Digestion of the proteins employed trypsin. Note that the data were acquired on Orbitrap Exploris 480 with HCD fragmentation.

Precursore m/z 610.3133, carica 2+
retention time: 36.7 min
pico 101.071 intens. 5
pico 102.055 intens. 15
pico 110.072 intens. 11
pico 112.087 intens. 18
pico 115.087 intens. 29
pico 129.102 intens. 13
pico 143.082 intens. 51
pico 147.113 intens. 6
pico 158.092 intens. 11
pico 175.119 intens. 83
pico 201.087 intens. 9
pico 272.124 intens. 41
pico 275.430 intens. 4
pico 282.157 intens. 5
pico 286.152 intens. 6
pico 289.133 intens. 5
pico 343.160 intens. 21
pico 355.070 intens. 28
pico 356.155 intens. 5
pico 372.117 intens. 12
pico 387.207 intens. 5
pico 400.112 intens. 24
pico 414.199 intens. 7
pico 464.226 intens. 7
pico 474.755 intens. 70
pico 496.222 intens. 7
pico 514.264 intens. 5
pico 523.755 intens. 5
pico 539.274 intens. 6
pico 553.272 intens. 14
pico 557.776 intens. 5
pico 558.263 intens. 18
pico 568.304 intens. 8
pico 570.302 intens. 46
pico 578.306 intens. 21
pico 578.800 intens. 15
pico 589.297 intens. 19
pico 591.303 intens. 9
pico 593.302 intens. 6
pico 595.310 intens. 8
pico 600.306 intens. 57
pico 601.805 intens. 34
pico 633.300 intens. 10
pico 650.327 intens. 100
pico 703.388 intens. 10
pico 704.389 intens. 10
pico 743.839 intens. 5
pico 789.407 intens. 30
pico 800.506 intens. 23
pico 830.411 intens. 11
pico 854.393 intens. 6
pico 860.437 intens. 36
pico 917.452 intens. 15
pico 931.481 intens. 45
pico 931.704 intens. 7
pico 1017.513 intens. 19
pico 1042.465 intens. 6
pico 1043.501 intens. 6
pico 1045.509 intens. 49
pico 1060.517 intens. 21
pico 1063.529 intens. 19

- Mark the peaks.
  101.071	imm. Q
102.055	imm. E
112.087	imm. R-NH3
115.087	a2
143.082	b2
158.092	y1-NH3
175.119	y1
201.087	int AE
272.124	b3
286.152	y2-NH3
343.160	b4
414.199	b5
474.755	y8^2+
539.274	y9^2+
553.272	y4
570.302	b6
601.805	prec-NH3^2+
633.300	y5-NH3
650.327	y5
789.407	y6-NH3
830.411	b8
860.437	y7-NH3
917.452	b9
931.481	y8-NH3
1017.513	a10
1045.509	b10
1060.517	y9-NH3

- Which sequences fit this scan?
  AAEAARPYSQR [very strong]

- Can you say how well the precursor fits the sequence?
  Computed m/z 610.3125, giving +1.2 ppm error.

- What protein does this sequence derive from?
  ATP synthase gamma chain (atpG, Q1MAZ1, Rhizobium johnstonii), residues 38 to 48 (not unique: other genes encoding it, 1).

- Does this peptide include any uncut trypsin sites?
  None.